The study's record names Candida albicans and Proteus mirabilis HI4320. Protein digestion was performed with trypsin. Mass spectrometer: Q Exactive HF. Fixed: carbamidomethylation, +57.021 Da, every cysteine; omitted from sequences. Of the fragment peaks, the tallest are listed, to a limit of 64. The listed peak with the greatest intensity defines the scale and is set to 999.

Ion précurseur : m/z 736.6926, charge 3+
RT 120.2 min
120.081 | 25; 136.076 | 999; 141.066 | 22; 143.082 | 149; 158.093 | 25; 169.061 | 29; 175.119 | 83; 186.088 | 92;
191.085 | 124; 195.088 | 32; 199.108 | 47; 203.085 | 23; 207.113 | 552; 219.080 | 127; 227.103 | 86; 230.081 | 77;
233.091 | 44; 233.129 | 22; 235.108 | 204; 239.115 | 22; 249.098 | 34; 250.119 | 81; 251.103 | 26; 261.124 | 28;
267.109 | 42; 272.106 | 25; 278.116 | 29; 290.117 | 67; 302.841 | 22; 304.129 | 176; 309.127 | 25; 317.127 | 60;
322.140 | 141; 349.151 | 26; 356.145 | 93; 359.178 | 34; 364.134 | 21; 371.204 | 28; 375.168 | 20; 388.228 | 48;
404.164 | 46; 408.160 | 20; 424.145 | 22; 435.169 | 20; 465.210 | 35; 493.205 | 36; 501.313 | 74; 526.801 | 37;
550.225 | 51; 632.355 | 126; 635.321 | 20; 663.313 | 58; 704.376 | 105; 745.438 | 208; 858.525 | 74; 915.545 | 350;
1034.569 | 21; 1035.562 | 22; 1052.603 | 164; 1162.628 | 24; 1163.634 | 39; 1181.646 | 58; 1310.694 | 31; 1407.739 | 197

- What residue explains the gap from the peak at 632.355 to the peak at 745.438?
  The match is leucine or isoleucine (L/I): gap 113.083, residue mass 113.084.

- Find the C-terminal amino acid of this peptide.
  Arginine, symbol R.

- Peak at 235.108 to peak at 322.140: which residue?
  The gap comes to 87.032. The residue that fits is serine (S), residue mass 87.032.

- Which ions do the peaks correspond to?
  175.119 y1 +R, 388.228 y3 +NV, 501.313 y4 +L, 632.355 y5 +M, 745.438 y6 +I, 858.525 y7 +I, 915.545 y8 +G, 1052.603 y9 +H, 526.801 y9 2+, 1181.646 y10 +E, 1310.694 y11 +E, 1407.739 y12 +P, 704.376 y12 2+, 235.108 b2 +AY, 322.140 b3 +S, 158.093 y1-NH3, 371.204 y3-NH3, 1163.634 y10-H2O, 304.129 b3-H2O, 435.169 b4-H2O, 207.113 a2, 186.088 int AN, 191.085 int SM-CO, 195.088 int HG, 199.108 int PE-CO, 203.085 int MA, 219.080 int SM, 227.103 int PE, 233.091 int YS-H2O, 233.129 int YP-CO, 239.115 int EH-CO, 249.098 int EH-H2O, 250.119 int NY-CO, 251.103 int YS, 261.124 int YP, 267.109 int EH, 272.106 int SMA-H2O, 278.116 int NY, 290.117 int SMA, 317.127 int MAN, 349.151 int ANY, 356.145 int PEE, 375.168 int NYP, 493.205 int PEEH, 550.225 int PEEHG, 663.313 int PEEHGI, 136.076 immonium Y

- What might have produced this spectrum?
  AYSMANYPEEHGIIMLNVR - confident

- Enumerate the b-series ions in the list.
  b2 and b3.

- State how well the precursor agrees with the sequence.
  The m/z calculates to 736.6907, so the error is +2.5 ppm.

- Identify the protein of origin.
  Na(+)-translocating NADH-quinone reductase subunit F (nqrF, B4EUT9, Proteus mirabilis), residues 211 to 229.